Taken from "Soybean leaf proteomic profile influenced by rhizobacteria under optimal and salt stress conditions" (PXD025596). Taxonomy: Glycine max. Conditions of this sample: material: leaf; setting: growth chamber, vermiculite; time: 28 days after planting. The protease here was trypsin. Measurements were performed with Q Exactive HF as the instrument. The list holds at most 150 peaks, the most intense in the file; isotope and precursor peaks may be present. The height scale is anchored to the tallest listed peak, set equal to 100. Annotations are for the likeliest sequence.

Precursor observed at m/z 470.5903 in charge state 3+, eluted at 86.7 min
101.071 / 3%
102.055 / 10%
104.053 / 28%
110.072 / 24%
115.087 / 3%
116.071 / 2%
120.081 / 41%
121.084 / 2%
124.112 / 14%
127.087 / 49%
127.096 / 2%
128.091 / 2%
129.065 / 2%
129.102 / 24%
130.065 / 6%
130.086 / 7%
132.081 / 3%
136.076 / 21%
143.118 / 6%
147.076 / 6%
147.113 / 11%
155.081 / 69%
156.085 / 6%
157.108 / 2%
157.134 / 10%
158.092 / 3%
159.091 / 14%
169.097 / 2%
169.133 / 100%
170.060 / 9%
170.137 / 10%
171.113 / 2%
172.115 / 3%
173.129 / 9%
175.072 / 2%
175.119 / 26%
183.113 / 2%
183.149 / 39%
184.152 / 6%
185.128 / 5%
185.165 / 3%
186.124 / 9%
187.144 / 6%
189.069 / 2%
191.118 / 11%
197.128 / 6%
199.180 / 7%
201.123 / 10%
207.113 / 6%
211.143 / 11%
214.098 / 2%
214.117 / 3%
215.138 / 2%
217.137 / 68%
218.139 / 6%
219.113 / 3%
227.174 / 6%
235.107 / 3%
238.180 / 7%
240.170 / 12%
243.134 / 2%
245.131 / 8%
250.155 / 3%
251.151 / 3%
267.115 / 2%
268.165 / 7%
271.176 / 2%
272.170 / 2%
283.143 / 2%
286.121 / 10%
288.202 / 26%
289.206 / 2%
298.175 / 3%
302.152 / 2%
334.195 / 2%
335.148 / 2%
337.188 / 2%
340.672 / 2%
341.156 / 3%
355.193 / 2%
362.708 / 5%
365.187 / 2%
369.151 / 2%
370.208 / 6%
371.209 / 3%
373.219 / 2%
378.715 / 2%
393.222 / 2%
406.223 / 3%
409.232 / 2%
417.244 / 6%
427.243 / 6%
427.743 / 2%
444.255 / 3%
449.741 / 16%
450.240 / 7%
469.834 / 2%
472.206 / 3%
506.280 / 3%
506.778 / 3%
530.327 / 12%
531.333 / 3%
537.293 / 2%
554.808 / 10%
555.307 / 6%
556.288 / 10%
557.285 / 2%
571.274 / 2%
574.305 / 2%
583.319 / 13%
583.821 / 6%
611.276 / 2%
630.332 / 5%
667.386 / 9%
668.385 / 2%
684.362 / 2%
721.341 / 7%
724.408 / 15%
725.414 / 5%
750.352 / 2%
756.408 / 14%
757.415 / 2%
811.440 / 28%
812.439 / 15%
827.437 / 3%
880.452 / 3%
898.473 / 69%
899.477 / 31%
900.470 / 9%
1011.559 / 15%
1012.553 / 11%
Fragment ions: 175.119 y1 +R, 288.202 y2 +L, 417.244 y3 +E, 530.327 y4 +L, 667.386 y5 +H, 334.195 y5++, 724.408 y6 +G, 362.708 y6++, 811.440 y7 +S, 406.223 y7++, 898.473 y8 +S, 449.741 y8++, 1011.559 y9 +I, 506.280 y9++, 554.808 y10++ +P, 370.208 y10+++, 583.319 y11++ +G, 245.131 b2 +IM, 302.152 b3 +G, 157.108 y1-H2O, 158.092 y1-NH3, 271.176 y2-NH3, 217.137 a2, 268.165 int GPI, 286.121 int MGP, 298.175 int PIS, 369.151 int SSGH, 102.055 immonium E, 104.053 immonium M, 110.072 immonium H, 218.139 a2 isotope, 289.206 y2 isotope, 450.240 y8++ isotope, 506.778 y9++ isotope, 531.333 y4 isotope, 555.307 y10++ isotope, 583.821 y11++ isotope, 668.385 y5 isotope, 725.414 y6 isotope, 812.439 y7 isotope, 899.477 y8 isotope
ID: IMGPISSGHLELR
Match probability: 99%
PTMs: none
Formula: C61H104N18O18S
Cleavages seen: 11 of 12
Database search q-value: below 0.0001
Precursor neutral mass: 1408.749 Da
Order not shown by the fragments: I1-M2